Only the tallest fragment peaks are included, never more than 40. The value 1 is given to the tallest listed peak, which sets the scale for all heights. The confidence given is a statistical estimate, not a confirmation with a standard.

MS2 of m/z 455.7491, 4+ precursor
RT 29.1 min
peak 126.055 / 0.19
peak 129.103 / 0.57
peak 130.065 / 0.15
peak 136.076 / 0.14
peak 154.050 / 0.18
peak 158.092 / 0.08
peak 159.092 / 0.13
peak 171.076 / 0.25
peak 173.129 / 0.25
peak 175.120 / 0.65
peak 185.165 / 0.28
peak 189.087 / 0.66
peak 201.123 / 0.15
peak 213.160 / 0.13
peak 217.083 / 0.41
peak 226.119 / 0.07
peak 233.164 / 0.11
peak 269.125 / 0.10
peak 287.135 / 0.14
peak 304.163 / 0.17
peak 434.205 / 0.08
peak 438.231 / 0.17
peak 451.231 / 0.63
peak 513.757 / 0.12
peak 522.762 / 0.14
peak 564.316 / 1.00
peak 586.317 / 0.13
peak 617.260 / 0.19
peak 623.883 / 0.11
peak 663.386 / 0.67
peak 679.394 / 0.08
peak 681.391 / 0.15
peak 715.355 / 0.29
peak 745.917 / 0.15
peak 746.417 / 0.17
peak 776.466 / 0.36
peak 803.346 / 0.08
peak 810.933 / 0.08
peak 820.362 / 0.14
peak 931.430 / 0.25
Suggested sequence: LSEEDRWKLVLFER
Reliability: very strong, 99%
PTMs: none; Molecular formula: C83H130N22O24; Theoretical neutral mass: 1818.9628 Da; Mass error: +2.4 ppm; Explained intensity: 68%; Backbone bonds with an ion: 10 of 13; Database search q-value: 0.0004; Species: Nitrospira moscoviensis; Observed mass: 1818.967 Da
What each peak is:
peak 126.055 / 0.19 (unknown)
peak 129.103 / 0.57 (unknown)
peak 130.065 / 0.15 (unknown)
peak 136.076 / 0.14 (unknown)
peak 154.050 / 0.18 (unknown)
peak 158.092 / 0.08 (y1-NH3)
peak 159.092 / 0.13 (immonium W)
peak 171.076 / 0.25 (unknown)
peak 173.129 / 0.25 (a2)
peak 175.120 / 0.65 (y1)
peak 185.165 / 0.28 (internal LV-CO)
peak 189.087 / 0.66 (internal SE-CO)
peak 201.123 / 0.15 (b2)
peak 213.160 / 0.13 (internal LV)
peak 217.083 / 0.41 (internal SE)
peak 226.119 / 0.07 (y3++)
peak 233.164 / 0.11 (unknown)
peak 269.125 / 0.10 (unknown)
peak 287.135 / 0.14 (y2-NH3)
peak 304.163 / 0.17 (y2)
peak 434.205 / 0.08 (y3-NH3)
peak 438.231 / 0.17 (unknown)
peak 451.231 / 0.63 (y3)
peak 513.757 / 0.12 (b8-H2O++)
peak 522.762 / 0.14 (b8++)
peak 564.316 / 1.00 (y4)
peak 586.317 / 0.13 (unknown)
peak 617.260 / 0.19 (unknown)
peak 623.883 / 0.11 (y9++)
peak 663.386 / 0.67 (y5)
peak 679.394 / 0.08 (unknown)
peak 681.391 / 0.15 (y10++)
peak 715.355 / 0.29 (unknown)
peak 745.917 / 0.15 (y11++)
peak 746.417 / 0.17 (y11++ iso1)
peak 776.466 / 0.36 (y6)
peak 803.346 / 0.08 (unknown)
peak 810.933 / 0.08 (unknown)
peak 820.362 / 0.14 (unknown)
peak 931.430 / 0.25 (unknown)

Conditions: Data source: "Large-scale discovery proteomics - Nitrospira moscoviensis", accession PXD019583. Species: Nitrospira moscoviensis. Sample conditions: strain: M-1; genome: NZ_CP011801.1; material: cells; medium: NOB mineral salts medium with nitrite; setting: membrane bioreactor, steady state; extract: membrane protein fraction (DDM solubilised). Cleavage enzyme: trypsin. Instrument for these spectra: Q Exactive.